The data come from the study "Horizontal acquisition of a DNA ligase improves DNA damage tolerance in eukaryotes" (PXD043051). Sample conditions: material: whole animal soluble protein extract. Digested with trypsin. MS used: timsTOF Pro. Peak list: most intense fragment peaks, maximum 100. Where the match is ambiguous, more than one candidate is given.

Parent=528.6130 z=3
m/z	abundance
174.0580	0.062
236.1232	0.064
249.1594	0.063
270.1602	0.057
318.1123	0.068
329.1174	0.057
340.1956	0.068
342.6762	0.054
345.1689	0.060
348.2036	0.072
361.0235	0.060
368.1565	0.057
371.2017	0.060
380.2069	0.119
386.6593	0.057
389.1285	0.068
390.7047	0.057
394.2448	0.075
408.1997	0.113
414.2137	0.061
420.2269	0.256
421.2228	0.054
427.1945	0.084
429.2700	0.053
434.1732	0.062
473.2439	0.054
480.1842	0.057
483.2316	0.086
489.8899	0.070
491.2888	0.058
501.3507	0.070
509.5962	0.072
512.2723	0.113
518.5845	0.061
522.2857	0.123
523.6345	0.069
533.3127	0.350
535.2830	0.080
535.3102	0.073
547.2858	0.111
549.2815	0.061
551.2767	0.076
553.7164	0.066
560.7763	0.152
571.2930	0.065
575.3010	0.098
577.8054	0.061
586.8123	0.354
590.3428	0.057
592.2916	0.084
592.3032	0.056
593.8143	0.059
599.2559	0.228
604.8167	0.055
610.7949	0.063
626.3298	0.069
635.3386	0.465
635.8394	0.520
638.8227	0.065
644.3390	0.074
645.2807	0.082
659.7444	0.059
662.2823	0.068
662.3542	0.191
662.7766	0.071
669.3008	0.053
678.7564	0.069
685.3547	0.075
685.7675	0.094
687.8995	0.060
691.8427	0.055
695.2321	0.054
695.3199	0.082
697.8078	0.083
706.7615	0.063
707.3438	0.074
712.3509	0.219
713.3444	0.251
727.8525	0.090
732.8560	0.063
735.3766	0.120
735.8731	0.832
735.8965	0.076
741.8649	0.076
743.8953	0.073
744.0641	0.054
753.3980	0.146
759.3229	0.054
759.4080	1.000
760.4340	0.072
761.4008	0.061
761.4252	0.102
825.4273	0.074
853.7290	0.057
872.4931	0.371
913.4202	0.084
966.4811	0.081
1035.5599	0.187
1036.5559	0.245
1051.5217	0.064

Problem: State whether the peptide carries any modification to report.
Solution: Yes. Modification entry: carbamidomethylation on C11.

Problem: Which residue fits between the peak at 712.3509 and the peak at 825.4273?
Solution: The difference is 113.0764, which corresponds to leucine or isoleucine (L/I), residue mass 113.0841.

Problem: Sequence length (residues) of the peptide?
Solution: A total of 13 residues.

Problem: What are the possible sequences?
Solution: LSNPHYLPEIC(cam)IK
Confidence in the match: almost certain, 99%

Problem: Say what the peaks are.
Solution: 371.2017 y6-H2O++, 380.2069 y6++, 414.2137 HYL internal, 420.2269 y3+, 533.3127 y4+, 549.2815 b5+, 577.8054 y9-H2O++, 586.8123 y9++, 626.3298 y10-H2O++, 635.3386 y10++, 635.8394 y10++ iso1, 644.3390 y5-H2O+, 662.3542 y5+, 695.3199 b6-NH3+, 712.3509 b6+, 735.8731 y12++, 759.4080 y6+, 825.4273 b7+, 872.4931 y7+, 1035.5599 y8+, 1051.5217 b9+

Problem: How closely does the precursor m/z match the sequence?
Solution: Calculated m/z: 528.6132; error: -0.4 ppm.